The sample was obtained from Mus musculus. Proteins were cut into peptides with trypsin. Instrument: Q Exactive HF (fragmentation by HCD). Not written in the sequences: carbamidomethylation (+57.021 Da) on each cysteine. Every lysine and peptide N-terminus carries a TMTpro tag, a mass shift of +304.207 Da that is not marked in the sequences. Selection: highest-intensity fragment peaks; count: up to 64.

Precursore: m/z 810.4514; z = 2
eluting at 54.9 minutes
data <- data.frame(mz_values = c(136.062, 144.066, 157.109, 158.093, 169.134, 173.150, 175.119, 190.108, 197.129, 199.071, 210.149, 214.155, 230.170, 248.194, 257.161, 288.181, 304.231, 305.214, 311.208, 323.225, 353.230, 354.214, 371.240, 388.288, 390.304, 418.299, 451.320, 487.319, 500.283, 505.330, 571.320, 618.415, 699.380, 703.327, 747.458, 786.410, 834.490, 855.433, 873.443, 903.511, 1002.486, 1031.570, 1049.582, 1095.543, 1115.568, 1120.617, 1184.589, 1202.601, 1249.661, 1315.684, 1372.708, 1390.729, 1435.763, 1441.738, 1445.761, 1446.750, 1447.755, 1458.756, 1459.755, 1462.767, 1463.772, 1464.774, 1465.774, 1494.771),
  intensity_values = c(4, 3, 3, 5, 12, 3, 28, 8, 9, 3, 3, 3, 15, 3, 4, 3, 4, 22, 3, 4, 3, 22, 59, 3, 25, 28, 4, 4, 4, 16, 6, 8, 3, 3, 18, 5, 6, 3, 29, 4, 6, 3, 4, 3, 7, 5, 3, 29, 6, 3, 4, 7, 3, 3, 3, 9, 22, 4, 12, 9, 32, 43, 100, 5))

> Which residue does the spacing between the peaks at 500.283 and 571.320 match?
The peaks are 71.037 apart, matching alanine (A) with residue mass 71.037.

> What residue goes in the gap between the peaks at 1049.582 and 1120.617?
It works out to 71.035, which fits alanine (A) (residue mass 71.037).

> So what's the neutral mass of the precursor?
The expression (m/z − 1.00728) × 2 evaluates to 1618.888 Da.

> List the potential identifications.
ISLESSQAEPVR (high)

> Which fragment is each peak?
- y1, 175.12
- y3, 371.24
- y4, 500.28
- y5, 571.32
- y6, 699.38
- y7, 786.41
- y8, 873.44
- y9, 1002.49
- y10, 1115.57
- y11, 1202.60
- b1, 418.30
- b2, 505.33
- b3, 618.42
- b4, 747.46
- b5, 834.49
- b7, 1049.58
- b8, 1120.62
- b9, 1249.66
- y1-H2O, 157.11
- y1-NH3, 158.09
- y2-NH3, 257.16
- y3-H2O, 353.23
- y3-NH3, 354.21
- y8-H2O, 855.43
- y11-H2O, 1184.59
- b2-H2O, 487.32
- b6-H2O, 903.51
- b7-H2O, 1031.57
- a1, 390.30
- internal-PV-CO, 169.13
- internal-PV, 197.13
- tag ion, 305.21

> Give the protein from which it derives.
Proliferation marker protein Ki-67 (Mki67, E9PVX6), residues 2299 to 2310.

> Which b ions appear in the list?
b1, b2, b3, b4, b5, b7, b8 and b9.

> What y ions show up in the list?
y1, y3, y4, y5, y6, y7, y8, y9, y10 and y11.

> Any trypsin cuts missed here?
Zero.